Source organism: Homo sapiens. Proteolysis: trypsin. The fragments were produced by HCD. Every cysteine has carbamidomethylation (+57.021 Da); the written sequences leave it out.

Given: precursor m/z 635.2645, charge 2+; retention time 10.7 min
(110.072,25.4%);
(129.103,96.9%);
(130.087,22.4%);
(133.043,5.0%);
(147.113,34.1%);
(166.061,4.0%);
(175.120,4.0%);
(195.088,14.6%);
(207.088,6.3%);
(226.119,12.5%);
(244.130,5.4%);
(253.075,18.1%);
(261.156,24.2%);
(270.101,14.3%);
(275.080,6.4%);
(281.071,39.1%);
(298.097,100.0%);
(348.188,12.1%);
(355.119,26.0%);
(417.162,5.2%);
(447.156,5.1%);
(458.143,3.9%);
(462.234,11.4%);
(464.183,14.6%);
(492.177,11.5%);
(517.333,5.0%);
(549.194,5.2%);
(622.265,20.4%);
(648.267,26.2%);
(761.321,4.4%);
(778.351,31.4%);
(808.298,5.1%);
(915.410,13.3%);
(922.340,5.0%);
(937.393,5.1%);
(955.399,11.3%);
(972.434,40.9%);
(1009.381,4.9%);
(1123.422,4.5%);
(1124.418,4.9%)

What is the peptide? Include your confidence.
CHGHGVCNSNK [0.99]

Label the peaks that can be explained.
imm(H) at 110.072, y1-H2O+ at 129.103, y1-NH3+ at 130.087, a1+ at 133.043, y1+ at 147.113, int. HG at 195.088, y2-NH3+ at 244.130, y2+ at 261.156, a2+ at 270.101, int. CN at 275.080, b2+ at 298.097, y3+ at 348.188, b3+ at 355.119, y4+ at 462.234, a4+ at 464.183, b4+ at 492.177, b5+ at 549.194, y5+ at 622.265, b6+ at 648.267, y7-NH3+ at 761.321, y7+ at 778.351, b7+ at 808.298, y8+ at 915.410, b8+ at 922.340, y9-NH3+ at 955.399, y9+ at 972.434, b9+ at 1009.381, b10+ at 1123.422, b10+ isotope at 1124.418

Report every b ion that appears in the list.
b2, b3, b4, b5, b6, b7, b8, b9 and b10.

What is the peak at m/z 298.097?
m/z 298.097: b2+, the first 2 residues (CH), charge 1+.